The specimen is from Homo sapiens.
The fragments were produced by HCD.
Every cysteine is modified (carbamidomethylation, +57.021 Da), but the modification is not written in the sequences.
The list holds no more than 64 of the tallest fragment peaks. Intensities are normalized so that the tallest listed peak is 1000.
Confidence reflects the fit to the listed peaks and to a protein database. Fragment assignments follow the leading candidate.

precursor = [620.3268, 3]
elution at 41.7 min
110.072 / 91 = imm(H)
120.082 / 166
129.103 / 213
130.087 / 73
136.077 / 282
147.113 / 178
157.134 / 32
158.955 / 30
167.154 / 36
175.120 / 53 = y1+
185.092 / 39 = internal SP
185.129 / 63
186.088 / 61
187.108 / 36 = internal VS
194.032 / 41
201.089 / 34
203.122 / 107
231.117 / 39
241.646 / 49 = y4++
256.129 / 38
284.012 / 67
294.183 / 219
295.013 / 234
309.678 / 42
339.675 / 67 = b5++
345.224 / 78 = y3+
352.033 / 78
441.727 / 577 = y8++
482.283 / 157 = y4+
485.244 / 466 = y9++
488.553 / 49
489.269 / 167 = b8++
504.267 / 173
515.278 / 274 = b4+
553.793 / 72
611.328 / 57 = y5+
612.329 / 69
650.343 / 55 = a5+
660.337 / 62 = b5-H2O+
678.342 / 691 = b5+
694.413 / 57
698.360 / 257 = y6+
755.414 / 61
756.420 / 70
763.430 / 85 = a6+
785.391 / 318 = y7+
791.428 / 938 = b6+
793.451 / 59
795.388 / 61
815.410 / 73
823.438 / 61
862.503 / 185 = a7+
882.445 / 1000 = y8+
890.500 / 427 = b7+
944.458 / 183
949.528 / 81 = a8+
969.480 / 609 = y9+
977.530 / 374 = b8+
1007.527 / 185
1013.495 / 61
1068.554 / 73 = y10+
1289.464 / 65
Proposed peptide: RNLMYLVSPSSEHLGR, probability 0.99
PTMs: none; Formula: C80H131N25O24S; Monoisotopic mass: 1857.9520 Da; Precursor error: +3.6 ppm; Explained intensity: 69%; Observed mass: 1857.959 Da